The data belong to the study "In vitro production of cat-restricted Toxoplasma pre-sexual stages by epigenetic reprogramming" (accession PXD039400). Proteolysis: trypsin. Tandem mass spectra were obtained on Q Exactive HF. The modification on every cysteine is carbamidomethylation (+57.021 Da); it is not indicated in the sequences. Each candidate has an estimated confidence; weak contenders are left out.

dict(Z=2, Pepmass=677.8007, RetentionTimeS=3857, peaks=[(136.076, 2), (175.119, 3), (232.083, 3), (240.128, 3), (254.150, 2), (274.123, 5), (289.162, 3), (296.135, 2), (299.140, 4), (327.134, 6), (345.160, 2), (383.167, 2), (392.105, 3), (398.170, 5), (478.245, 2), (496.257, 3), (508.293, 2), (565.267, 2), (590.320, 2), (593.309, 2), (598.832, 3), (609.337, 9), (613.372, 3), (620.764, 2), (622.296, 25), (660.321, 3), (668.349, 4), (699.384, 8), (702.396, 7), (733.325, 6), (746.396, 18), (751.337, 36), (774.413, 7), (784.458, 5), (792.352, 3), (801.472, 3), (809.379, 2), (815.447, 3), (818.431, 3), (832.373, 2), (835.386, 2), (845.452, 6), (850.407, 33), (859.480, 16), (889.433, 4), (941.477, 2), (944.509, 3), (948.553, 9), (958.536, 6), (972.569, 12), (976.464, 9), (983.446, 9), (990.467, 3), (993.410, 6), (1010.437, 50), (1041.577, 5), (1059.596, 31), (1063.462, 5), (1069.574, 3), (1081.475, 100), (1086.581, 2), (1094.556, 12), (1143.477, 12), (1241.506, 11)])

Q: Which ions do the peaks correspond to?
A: y1 +R (175.119) | y2 +N (289.162) | y5 +GFE (622.296) | y6 +E (751.337) | y7 +V (850.407) | y8 +C (1010.437) | y9 +A (1081.475) | y10 +C (1241.506) | b2 +LC (274.123) | b3 +A (345.160) | y6-H2O (733.325) | y8-NH3 (993.410) | y9-H2O (1063.462) | internal CAC (392.105)

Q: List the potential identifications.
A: LCACVEGFENR (confident, 99%)
Likely co-fragmented peptide: TGHSLLHTLYGR (2+), giving b3 (296.135) | b4 (383.167) | y4 (508.293) | b6 (609.337) | b7 (746.396) | y7 (859.480) | y8 (972.569) | y9 (1059.596)